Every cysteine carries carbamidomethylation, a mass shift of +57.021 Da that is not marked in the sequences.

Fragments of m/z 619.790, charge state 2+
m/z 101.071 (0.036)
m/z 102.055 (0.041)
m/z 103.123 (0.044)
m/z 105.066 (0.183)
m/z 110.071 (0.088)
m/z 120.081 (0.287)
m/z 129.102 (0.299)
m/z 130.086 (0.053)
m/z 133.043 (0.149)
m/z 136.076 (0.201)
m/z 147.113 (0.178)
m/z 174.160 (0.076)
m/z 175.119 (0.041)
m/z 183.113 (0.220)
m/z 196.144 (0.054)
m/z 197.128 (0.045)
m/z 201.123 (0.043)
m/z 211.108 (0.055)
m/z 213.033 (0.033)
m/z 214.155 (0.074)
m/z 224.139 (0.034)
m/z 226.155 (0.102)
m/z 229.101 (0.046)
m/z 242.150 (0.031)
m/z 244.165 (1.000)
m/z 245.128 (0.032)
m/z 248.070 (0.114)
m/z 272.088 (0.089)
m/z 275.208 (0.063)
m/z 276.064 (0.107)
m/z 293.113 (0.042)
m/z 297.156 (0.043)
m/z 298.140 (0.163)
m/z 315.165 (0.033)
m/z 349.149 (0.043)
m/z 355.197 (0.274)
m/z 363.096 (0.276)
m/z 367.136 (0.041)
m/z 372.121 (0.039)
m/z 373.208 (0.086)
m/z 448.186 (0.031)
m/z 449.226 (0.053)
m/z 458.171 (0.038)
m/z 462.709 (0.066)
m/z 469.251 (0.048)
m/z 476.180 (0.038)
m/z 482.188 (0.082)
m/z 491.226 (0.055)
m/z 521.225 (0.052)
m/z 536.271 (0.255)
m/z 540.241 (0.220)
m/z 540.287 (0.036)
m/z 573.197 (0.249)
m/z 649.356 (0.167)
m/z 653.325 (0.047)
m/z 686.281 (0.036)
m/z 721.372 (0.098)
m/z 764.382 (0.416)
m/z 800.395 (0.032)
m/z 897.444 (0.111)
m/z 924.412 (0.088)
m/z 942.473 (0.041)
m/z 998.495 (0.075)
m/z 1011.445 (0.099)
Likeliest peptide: QVSCDIYEPK
Conf.: near certain
Other candidates: none in contention
Mods: only the fixed ones
Calculated monoisotopic mass: 1237.5649 Da
Bond coverage: 8 of 9
Ions assigned:
a1	101.071
E immonium	102.055
y1-H2O	129.102
y1-NH3	130.086
C(cam) immonium	133.043
Y immonium	136.076
y1	147.113
b2-NH3	211.108
y2-H2O	226.155
y2	244.165
int(SC)	248.070
int(CD)	276.064
int(YE)	293.113
b3-H2O	297.156
b3-NH3	298.140
b3	315.165
y3-H2O	355.197
int(SCD)	363.096
y3	373.208
b4-NH3	458.171
y7²⁺	462.709
int(SCDI)	476.180
int(DIYE)	521.225
y4	536.271
b5-NH3	573.197
y5	649.356
b6-NH3	686.281
y6	764.382
y7	924.412
y8	1011.445

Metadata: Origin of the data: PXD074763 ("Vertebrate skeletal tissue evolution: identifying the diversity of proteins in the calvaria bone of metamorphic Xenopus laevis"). Organism: Xenopus laevis. Digestion: trypsin. Recorded on Q Exactive HF-X. Charge deconvolution was applied to those fragments whose charge was readable.